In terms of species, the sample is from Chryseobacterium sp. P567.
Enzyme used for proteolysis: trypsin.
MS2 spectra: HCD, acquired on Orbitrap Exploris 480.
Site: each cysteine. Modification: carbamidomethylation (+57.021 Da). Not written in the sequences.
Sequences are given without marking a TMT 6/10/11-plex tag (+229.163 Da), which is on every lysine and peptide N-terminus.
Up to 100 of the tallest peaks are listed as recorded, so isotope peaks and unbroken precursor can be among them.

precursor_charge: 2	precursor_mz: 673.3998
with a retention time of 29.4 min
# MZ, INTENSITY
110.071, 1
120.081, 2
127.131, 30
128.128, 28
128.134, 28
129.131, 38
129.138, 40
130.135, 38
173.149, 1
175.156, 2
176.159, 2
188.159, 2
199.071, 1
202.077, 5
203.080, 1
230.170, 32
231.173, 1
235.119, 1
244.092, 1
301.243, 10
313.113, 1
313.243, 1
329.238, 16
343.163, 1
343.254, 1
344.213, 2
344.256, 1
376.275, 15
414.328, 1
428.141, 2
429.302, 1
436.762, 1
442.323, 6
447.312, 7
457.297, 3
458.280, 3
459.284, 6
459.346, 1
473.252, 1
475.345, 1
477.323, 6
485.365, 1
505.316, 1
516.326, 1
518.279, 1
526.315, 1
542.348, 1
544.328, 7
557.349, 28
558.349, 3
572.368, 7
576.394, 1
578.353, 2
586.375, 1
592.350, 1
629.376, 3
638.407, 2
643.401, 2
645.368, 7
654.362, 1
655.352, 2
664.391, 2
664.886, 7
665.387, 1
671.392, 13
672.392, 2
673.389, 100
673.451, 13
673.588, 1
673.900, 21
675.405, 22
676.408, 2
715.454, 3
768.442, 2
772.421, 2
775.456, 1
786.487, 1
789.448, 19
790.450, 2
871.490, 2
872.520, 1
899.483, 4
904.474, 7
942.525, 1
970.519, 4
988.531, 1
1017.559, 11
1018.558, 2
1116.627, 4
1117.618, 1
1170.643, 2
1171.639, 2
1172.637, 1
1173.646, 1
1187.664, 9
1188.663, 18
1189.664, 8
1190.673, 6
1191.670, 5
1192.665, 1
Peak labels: 127.131 [reporter ion], 128.128 [reporter ion], 128.134 [reporter ion], 129.131 [reporter ion], 129.138 [reporter ion], 130.135 [reporter ion], 230.170 [cleaved tag], 231.173 [cleaved tag 13C], 301.243 [a1], 329.238 [b1], 343.163 [internal LDN], 376.275 [y1], 414.328 [a2], 429.302 [y2-H2O], 442.323 [b2], 447.312 [y2], 557.349 [b3], 558.349 [b3 13C], 578.353 [y3], 643.401 [a4], 654.362 [b4-NH3], 664.391 [parent-H2O++], 664.886 [parent-NH3++], 665.387 [parent-NH3++ 13C], 671.392 [b4], 672.392 [b4 13C], 675.405 [y4], 676.408 [y4 13C], 768.442 [b5], 772.421 [y5-NH3], 789.448 [y5], 790.450 [y5 13C], 871.490 [a6], 899.483 [b6], 904.474 [y6], 942.525 [a7], 970.519 [b7], 1017.559 [y7], 1018.558 [y7 13C]
Assignment: VLDNPMAK (almost certain, 99%)
PTMs: only the fixed ones
Formula: C54[13C]8H106N12[15N]2O16S
Calculated monoisotopic mass: 1344.7841 Da
Share of listed intensity explained: 60%
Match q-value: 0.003
Precursor neutral mass: 1344.785 Da
Order taken from the database: none